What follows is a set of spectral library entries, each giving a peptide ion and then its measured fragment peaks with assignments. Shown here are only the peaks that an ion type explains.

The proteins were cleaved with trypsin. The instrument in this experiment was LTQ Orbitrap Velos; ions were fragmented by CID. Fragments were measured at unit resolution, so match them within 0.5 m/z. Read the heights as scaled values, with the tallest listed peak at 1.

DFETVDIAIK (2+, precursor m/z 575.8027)
x=235.02, i=0.147, ion=a2+ / x=263.12, i=0.101, ion=b2+ / x=392.11, i=0.118, ion=b3+ / x=444.45, i=0.055, ion=y4+ / x=475.11, i=0.084, ion=b4-H2O+
x=493.33, i=0.130, ion=b4+ / x=559.38, i=0.232, ion=y5+ / x=560.40, i=0.050, ion=y5+ M+1 / x=566.87, i=1.000, ion=parent-H2O++ / x=658.42, i=0.170, ion=y6+
x=759.60, i=0.372, ion=y7+ / x=760.55, i=0.095, ion=y7+ M+1 / x=888.54, i=0.360, ion=y8+ / x=889.50, i=0.091, ion=y8+ M+1 / x=891.48, i=0.052, ion=b8+
x=1004.60, i=0.083, ion=b9+
Certainty: confident, 99%

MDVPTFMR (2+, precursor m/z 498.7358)
x=247.04, i=0.171, ion=b2+ / x=318.15, i=0.035, ion=a3+ / x=326.22, i=0.035, ion=y5++ / x=346.18, i=0.300, ion=b3+ / x=375.75, i=0.113, ion=y6++
x=453.31, i=0.016, ion=y3+ / x=489.91, i=0.221, ion=parent-H2O++ / x=554.27, i=0.036, ion=y4+ / x=651.41, i=1.000, ion=y5+ / x=652.42, i=0.087, ion=y5+ M+1
x=750.44, i=0.153, ion=y6+ / x=751.46, i=0.015, ion=y6+ M+1 / x=865.48, i=0.079, ion=y7+ / x=866.47, i=0.020, ion=y7+ M+1
Certainty: confident, 99%

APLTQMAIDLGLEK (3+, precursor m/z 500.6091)
x=337.77, i=0.102, ion=y6++ / x=357.22, i=0.686, ion=b7++ / x=394.30, i=0.471, ion=y7++ / x=413.64, i=0.261, ion=b8++ / x=446.27, i=0.456, ion=y4+
x=447.31, i=0.100, ion=y4+ M+1 / x=471.36, i=0.169, ion=b9++ / x=511.32, i=0.283, ion=b5+ / x=527.67, i=0.121, ion=b10++ / x=556.27, i=0.115, ion=b11++
x=559.34, i=0.220, ion=y5+ / x=642.33, i=0.557, ion=b6+ / x=643.43, i=0.087, ion=b6+ M+1 / x=674.40, i=1.000, ion=y6+ / x=675.49, i=0.148, ion=y6+ M+1
x=713.37, i=0.814, ion=b7+ / x=714.47, i=0.131, ion=b7+ M+1 / x=787.43, i=0.811, ion=y7+ / x=788.43, i=0.204, ion=y7+ M+1 / x=826.38, i=0.088, ion=b8+
x=858.51, i=0.113, ion=y8+ / x=941.54, i=0.225, ion=b9+
Certainty: confident, 99%

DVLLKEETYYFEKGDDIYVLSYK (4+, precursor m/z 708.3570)
x=386.88, i=0.080, ion=y6++ / x=397.18, i=0.070, ion=y3+ / x=510.34, i=0.188, ion=y4+ / x=609.40, i=0.234, ion=y5+ / x=610.47, i=0.080, ion=y5+ M+1
x=772.47, i=0.344, ion=y6+ / x=773.54, i=0.135, ion=y6+ M+1 / x=789.15, i=0.326, ion=y13++ / x=797.74, i=0.061, ion=y19+++ / x=812.51, i=0.099, ion=b20+++
x=870.69, i=0.387, ion=y14++ / x=873.15, i=1.000, ion=y21+++ / x=952.27, i=0.096, ion=y15++ / x=973.77, i=0.641, ion=b16++ / x=1030.27, i=0.667, ion=b17++
x=1091.70, i=0.086, ion=b9+ / x=1111.83, i=0.296, ion=b18++ / x=1161.31, i=0.090, ion=b19++
Certainty: confident, 99%